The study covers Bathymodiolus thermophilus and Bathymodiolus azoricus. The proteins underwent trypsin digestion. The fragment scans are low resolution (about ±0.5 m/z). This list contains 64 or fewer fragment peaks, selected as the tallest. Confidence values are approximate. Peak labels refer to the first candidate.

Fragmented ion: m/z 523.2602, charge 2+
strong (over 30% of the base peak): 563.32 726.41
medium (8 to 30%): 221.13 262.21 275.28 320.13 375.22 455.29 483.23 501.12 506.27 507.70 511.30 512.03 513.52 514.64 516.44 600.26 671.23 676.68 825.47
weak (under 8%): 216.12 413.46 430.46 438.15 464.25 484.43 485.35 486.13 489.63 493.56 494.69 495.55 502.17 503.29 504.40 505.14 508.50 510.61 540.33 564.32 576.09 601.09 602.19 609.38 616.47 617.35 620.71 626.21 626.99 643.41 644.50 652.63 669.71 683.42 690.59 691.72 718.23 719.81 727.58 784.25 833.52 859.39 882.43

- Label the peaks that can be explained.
  262.21,y2
375.22,y3
506.27,y4
563.32,y5
726.41,y6
825.47,y7
882.43,y8
221.13,b2
320.13,b3
483.23,b4
540.33,b5
671.23,b6
564.32,y5 M+1
727.58,y6 M+1

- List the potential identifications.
  YGVYGMLSR 99%

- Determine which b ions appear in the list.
  b2, b3, b4, b5 and b6.

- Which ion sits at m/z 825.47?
  The ion at m/z 825.47 is y7, corresponding to the last 7 residues (VYGMLSR), charge 1+.

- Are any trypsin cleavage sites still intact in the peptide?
  None were missed.